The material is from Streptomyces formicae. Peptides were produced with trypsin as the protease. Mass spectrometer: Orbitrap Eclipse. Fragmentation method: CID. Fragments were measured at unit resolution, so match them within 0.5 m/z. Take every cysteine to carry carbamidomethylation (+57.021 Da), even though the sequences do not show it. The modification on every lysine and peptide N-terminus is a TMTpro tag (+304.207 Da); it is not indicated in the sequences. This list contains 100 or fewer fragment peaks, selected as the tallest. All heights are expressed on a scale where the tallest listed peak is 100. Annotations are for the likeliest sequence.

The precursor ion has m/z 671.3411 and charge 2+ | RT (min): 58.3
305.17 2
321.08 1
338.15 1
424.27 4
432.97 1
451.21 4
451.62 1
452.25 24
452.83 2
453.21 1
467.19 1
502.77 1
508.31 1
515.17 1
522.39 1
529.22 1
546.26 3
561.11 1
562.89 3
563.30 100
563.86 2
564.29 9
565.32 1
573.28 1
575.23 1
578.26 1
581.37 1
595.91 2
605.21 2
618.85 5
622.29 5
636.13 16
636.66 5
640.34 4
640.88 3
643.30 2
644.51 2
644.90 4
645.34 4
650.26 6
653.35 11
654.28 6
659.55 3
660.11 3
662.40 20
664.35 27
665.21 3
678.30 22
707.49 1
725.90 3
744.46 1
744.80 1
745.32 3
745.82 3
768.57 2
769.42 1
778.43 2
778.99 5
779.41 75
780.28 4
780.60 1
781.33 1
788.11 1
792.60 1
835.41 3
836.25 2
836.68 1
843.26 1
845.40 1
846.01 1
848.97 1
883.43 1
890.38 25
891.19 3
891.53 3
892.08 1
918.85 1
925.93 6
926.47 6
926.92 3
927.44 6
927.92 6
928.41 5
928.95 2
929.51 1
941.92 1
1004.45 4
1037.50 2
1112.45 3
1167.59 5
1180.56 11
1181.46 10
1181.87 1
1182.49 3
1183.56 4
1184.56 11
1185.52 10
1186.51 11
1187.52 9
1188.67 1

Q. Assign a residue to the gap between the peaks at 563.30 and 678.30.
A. The spacing comes out at 115.00. That corresponds to aspartate (D), residue mass 115.03.

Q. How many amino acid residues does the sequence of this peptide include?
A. 9 amino acid residues.

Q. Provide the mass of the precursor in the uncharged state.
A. 1340.668 Da, the result of (m/z minus 1.00728) times 2.

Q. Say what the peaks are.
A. y5 at 563.30, y6 +D at 678.30, y8 +PD at 890.38, b1 +F at 452.25, b3 +PD at 664.35, b4 +D at 779.41, b7 +GPA at 1004.45, b8 +Y at 1167.59, y5-NH3 at 546.26, a1 at 424.27, precursor-H2O 2+ at 662.40, b3 13C at 665.21, b4 13C at 780.28, y8 13C at 891.19

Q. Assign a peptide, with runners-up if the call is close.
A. FPDDGPAYR
Estimated probability: 0.99
Other contenders: none close

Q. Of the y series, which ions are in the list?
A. y5, y6 and y8.

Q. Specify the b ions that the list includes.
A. b1, b3, b4, b7 and b8.

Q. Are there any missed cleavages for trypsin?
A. Zero.

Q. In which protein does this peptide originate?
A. Putative methyltransferase (KY5_0541, A0A291Q1G1), residues 23 to 31.